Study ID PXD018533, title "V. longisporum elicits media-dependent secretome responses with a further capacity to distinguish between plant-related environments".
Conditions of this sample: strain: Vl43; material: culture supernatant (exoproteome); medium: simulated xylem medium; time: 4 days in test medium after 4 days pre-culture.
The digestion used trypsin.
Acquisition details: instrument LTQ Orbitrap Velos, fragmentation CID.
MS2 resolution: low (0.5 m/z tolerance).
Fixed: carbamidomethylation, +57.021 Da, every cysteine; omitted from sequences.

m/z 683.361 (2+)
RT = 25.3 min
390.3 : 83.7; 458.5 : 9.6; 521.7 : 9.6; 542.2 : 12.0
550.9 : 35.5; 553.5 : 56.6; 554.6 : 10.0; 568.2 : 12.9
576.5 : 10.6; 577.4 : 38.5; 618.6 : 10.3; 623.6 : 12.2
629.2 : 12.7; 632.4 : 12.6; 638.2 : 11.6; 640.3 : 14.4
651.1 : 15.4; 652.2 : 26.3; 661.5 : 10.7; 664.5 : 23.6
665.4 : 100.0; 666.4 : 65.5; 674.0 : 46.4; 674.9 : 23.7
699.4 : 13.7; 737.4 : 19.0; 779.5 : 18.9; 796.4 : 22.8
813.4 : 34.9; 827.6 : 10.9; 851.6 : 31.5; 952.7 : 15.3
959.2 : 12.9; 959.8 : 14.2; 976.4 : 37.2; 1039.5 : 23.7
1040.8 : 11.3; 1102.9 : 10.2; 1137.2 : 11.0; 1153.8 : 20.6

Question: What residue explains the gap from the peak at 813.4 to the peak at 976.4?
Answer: Observed difference: 163.0. Matching residue: tyrosine (Y). Residue mass: 163.1.

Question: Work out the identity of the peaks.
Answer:
* 390.3 = y(3)
* 553.5 = y(4)
* 737.4 = y(6)
* 851.6 = y(7)
* 952.7 = y(8)
* 1039.5 = y(9)
* 1153.8 = y(10)
* 577.4 = y(10)++
* 813.4 = b(8)
* 976.4 = b(9)
* 796.4 = b(8)-NH3
* 674.0 = precursor-H2O++
* 554.6 = y(4) isotope

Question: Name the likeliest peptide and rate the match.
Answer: VINSTNALYSQR (firm)

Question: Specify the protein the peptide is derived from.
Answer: FAD-binding PCMH-type domain-containing protein (BN1708_012412, A0A0G4L9E9), residues 1097 to 1108 (shared; other genes: 2).